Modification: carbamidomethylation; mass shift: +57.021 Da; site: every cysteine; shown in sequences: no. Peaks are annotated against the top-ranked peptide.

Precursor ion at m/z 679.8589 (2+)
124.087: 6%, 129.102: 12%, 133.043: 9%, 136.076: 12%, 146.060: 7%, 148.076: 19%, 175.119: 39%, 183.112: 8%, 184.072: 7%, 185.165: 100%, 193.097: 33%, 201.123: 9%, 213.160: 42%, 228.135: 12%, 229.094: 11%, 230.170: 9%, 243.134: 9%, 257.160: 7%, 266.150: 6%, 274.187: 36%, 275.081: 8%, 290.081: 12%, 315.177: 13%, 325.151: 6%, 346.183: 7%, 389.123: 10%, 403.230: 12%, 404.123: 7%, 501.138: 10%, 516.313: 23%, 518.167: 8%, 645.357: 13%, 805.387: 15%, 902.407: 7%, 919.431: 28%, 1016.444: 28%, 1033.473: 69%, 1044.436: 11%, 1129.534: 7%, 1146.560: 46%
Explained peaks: y1 +R 175.12, y2 +V 274.19, y3 +E 403.23, y4 +L 516.31, y5 +E 645.36, y6 +C 805.39, y7 +N 919.43, y8 +N 1033.47, y9 +I 1146.56, b2 +IV 213.16, y2-17 257.16, y7-17 902.41, y8-17 1016.44, y9-17 1129.53, a2 185.17, internal-IN 228.14, internal-NN 229.09, internal-EL 243.13, internal-NC 275.08, internal-CE 290.08, internal-NNC 389.12, internal-NCE 404.12, internal-NNCE 518.17, imm(C(cam)) 133.04
Peptide call: IVINNCELEVR, probability 0.99
PTMs: only the fixed ones
Formula: C57H99N17O19S
Bonds covered: 9 of 10
Source protein: Lupus La protein (MGAL_10B084019, A0A8B6G660)
Species: Mytilus galloprovincialis
Neutral mass: 1357.703 Da
Residues whose order the peaks leave open: I1-V2

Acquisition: The sample was taken from Mytilus galloprovincialis. Recorded for this sample: run type: fraction series; material: hemocytes; tmt mix: 5 control and 5 Vibrio splendidus infected pools; fraction: high pH fraction 2. The peptides result from digestion with trypsin. What were the spectra measured on? LTQ Orbitrap Elite.